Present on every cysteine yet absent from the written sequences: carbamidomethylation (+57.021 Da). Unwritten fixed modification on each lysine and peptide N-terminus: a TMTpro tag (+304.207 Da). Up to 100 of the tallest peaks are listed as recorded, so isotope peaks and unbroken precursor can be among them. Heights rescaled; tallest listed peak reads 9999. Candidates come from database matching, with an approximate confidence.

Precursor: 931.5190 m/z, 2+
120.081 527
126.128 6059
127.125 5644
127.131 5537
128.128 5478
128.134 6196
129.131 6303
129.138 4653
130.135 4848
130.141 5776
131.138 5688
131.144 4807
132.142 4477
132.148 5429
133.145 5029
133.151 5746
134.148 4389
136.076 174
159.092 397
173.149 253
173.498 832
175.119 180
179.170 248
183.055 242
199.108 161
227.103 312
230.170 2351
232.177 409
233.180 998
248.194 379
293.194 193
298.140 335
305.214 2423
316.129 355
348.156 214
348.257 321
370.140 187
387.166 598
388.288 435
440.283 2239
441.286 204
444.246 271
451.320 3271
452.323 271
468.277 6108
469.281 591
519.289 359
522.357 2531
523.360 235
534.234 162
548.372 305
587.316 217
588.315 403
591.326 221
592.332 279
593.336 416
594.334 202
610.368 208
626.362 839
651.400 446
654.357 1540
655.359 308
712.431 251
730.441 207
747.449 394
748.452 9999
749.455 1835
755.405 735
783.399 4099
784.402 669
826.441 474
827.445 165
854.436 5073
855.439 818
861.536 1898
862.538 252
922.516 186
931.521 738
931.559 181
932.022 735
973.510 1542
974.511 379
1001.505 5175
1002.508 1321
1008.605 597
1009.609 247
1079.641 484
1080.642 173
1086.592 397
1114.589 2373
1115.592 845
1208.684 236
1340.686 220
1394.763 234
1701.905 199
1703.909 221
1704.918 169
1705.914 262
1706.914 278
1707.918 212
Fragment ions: 451.320 = y1+ +K | 522.357 = y2+ +A | 651.400 = y3+ +E | 748.452 = y4+ +P | 861.536 = y5+ +L | 1008.605 = y6+ +F | 1079.641 = y7+ +A | 1208.684 = y8+ +E | 1394.763 = y9+ +W | 468.277 = b1+ +Y | 654.357 = b2+ +W | 783.399 = b3+ +E | 854.436 = b4+ +A | 1001.505 = b5+ +F | 1114.589 = b6+ +L | 1340.686 = b8+ +PE | 730.441 = y4-H2O+ | 440.283 = a1+ | 626.362 = a2+ | 755.405 = a3+ | 826.441 = a4+ | 973.510 = a5+ | 1086.592 = a6+ | 922.516 = precursor-H2O++ | 931.521 = precursor++ | 199.108 = internal PE-CO | 227.103 = internal PE | 298.140 = internal PEA | 316.129 = internal WE | 348.156 = internal EAF | 387.166 = internal WEA | 534.234 = internal WEAF | 120.081 = F immonium | 136.076 = Y immonium | 159.092 = W immonium | 305.214 = tag ion | 126.128 = tag reporter | 127.125 = tag reporter | 127.131 = tag reporter | 128.128 = tag reporter | 128.134 = tag reporter | 129.131 = tag reporter | 129.138 = tag reporter | 130.135 = tag reporter | 130.141 = tag reporter | 131.138 = tag reporter | 131.144 = tag reporter | 132.142 = tag reporter | 132.148 = tag reporter | 133.145 = tag reporter | 133.151 = tag reporter | 134.148 = tag reporter | 441.286 = a1+ isotope | 452.323 = y1+ isotope | 469.281 = b1+ isotope | 523.360 = y2+ isotope | 655.359 = b2+ isotope | 749.455 = y4+ isotope | 784.402 = b3+ isotope | 827.445 = a4+ isotope | 855.439 = b4+ isotope | 862.538 = y5+ isotope | 932.022 = precursor++ isotope | 974.511 = a5+ isotope | 1002.508 = b5+ isotope | 1009.609 = y6+ isotope | 1080.642 = y7+ isotope | 1115.592 = b6+ isotope
Peptide matches:
  YWEAFLPEAK (confidence 99%)
PTMs: only the fixed ones
Bond coverage: 9 of 9
Order not shown by the fragments: none

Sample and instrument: Source species: Rattus norvegicus. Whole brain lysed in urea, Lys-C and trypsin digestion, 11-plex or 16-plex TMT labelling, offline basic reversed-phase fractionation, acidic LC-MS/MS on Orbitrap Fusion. Experimental condition: material: whole brain. Peptides were produced with trypsin as the protease. The measurements used Orbitrap Fusion as the mass spectrometer and HCD for fragmentation.